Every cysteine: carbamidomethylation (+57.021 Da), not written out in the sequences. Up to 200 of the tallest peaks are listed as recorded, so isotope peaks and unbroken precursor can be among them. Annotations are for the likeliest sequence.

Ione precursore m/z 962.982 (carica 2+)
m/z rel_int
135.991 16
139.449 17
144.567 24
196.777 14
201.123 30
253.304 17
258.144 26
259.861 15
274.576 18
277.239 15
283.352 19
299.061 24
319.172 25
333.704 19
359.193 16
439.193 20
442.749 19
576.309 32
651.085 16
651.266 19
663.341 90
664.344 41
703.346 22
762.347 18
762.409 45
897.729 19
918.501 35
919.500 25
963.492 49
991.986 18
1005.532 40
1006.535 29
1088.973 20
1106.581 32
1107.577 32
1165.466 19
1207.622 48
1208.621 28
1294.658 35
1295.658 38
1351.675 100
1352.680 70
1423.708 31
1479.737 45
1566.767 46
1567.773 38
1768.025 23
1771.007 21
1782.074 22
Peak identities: VT internal (201.123); b3 (258.144); y3 (319.172); b4 (359.193); y6 (576.309); y7 (663.341); y7+i (664.344); y16-17(2+) (703.346); y8 (762.409); y10 (918.501); y10+i (919.500); y11 (1005.532); y11+i (1006.535); y12 (1106.581); y12+i (1107.577); y13 (1207.622); y13+i (1208.621); y14 (1294.658); y14+i (1295.658); y15 (1351.675); y15+i (1352.680); y17 (1479.737); y18 (1566.767); y18+i (1567.773)
Assignment: SAVTSGAGSTTSGVVSGSLGSR (confident, 99%)
Modifications: none
Elemental formula: C76H133N25O33
Theoretical neutral mass: 1923.9498 Da
Share of listed intensity explained: 65%
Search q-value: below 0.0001
Organism: Dicentrarchus labrax

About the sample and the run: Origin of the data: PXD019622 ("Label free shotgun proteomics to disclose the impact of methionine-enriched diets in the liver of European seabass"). The sample derives from Dicentrarchus labrax. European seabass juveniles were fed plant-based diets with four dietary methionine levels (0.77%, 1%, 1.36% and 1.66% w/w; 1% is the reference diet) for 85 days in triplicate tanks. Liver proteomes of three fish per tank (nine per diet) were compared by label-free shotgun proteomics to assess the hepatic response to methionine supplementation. Experimental condition: material: liver; time: 85 days of feeding. The digesting enzyme was trypsin. Spectrometer: Q Exactive.